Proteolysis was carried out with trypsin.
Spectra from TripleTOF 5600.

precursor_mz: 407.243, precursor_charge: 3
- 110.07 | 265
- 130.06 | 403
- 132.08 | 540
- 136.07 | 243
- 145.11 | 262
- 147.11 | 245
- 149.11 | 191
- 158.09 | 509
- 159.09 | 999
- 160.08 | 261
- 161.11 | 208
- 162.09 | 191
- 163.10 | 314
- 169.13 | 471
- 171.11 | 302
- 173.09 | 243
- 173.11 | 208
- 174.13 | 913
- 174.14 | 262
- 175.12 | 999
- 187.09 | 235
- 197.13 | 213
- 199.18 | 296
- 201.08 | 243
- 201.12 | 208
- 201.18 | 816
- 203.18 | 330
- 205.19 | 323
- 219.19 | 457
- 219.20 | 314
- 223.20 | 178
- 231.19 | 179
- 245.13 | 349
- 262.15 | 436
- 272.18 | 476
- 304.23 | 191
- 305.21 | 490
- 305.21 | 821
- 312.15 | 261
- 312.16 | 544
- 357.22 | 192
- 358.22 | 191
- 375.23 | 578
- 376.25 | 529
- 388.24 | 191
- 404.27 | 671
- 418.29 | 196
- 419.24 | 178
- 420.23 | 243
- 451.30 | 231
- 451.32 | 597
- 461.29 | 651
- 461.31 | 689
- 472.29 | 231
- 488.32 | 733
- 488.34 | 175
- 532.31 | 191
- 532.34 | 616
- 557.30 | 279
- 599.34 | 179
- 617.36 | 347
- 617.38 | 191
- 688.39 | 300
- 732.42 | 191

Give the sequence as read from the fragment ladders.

In neutral form, the 3+ precursor at m/z 407.243 has a mass of 1218.707 Da.

The y ladder begins at 19.018 (water plus a proton) and is read from the C-terminus:
y1 175.12: +156.10 = R
y2 262.15: +87.03 = S
y3 375.23: +113.08 = L/I
y4 488.32: +113.09 = L/I
y5 617.36: +129.04 = E
y6 688.39: +71.03 = A
Last y ion to whole peptide (MH+): 531.32 = tentatively A + R, or L/I + N, or Q + V, after taking off the terminal +304.21, order unknown

b-ion series, N-terminus onward, starting at 1.007 (a proton):
b ion 461.31: +460.30 = tentatively R, or G + V, after taking off the terminal +304.21, order unknown
b ion 532.34: +71.03 = A
b ion 732.42: +200.08 = tentatively A + E, order unknown

Result: <gap 460.30>AAELLSR, incomplete where a mass is shown. Leu and Ile weigh the same, so both are written L.

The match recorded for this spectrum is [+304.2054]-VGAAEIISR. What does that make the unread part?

[+304.2054]-VG weighs 460.295, for the gap of 460.30.
Peptide mass: 1218.724 Da (calculated).

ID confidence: 90%
Ions assigned: 158.09 y1-NH3, 175.12 y1, 245.13 y2-NH3, 262.15 y2, 305.21 intact tag, 357.22 y3-H2O, 358.22 y3-NH3, 375.23 y3, 461.31 b2, 488.32 y4, 532.34 b3, 599.34 y5-H2O, 617.36 y5, 688.39 y6, 732.42 b5